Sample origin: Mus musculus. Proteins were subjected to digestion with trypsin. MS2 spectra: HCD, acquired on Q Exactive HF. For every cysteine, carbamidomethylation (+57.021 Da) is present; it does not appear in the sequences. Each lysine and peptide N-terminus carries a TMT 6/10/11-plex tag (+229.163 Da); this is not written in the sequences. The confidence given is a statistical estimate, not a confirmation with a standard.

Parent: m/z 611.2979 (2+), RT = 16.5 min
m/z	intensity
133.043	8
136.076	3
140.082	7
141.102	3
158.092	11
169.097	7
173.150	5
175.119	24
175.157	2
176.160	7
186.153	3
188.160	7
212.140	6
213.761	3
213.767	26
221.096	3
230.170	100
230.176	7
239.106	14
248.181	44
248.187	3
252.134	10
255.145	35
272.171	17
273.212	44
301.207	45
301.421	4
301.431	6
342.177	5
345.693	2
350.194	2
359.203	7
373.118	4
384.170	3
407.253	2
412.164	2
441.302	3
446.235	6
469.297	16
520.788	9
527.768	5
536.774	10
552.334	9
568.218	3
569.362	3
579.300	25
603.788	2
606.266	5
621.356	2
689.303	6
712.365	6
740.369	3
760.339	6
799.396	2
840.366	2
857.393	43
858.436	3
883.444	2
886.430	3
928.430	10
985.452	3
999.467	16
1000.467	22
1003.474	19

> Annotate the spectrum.
133.043: Imm-C(cam), 158.092: y1-NH3, 175.119: y1, 230.170: intact tag, 255.145: y2-NH3, 272.171: y2, 273.212: a1, 301.207: b1, 342.177: y3-NH3, 359.203: y3, 441.302: a3, 446.235: y4, 469.297: b3, 552.334: b4-CH4SO, 579.300: prec-CH4SO++, 606.266: y5, 689.303: y6-CH4SO, 712.365: b5-CH4SO, 760.339: y7-CH4SO, 799.396: b6-CH4SO, 857.393: y8-CH4SO, 886.430: b7-CH4SO

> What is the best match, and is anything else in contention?
#1 APAM[Oxidation]CSSPR | 0.99